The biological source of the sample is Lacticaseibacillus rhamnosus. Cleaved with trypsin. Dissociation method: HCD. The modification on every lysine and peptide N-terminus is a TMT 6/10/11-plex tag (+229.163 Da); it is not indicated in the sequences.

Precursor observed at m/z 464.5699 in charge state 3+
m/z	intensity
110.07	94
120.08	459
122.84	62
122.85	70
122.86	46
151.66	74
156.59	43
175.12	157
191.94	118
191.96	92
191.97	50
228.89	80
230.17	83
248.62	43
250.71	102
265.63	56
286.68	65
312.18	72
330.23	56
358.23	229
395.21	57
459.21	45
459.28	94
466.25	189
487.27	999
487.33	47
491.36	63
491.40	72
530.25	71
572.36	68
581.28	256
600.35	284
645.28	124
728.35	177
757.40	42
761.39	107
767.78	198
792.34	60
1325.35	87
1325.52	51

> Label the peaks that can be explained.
{"y1 +R": 175.12, "y2 +H": 312.18, "y2++": 156.59, "y3 +M[Oxidation]": 459.21, "y4 +A": 530.25, "y4++": 265.63, "y5 +D": 645.28, "y6 +F": 792.34, "b1 +Q": 358.23, "b2 +E": 487.27, "b3 +I": 600.35, "y3-CH4SO": 395.21, "y4-CH4SO": 466.25, "y5-CH4SO": 581.28, "y6-CH4SO": 728.35, "a1": 330.23, "a2": 459.28, "a3": 572.36, "imm. H": 110.07, "imm. F": 120.08, "intact tag": 230.17}

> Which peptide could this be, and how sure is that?
QEIFDAM[Oxidation]HR, confident, 99%

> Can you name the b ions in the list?
b1, b2 and b3.

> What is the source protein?
UPF0237 protein BWR10_04005 (BWR10_04005, A0A2A5L4Z7), residues 79 to 87.

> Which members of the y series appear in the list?
y1, y2, y3, y4, y5 and y6.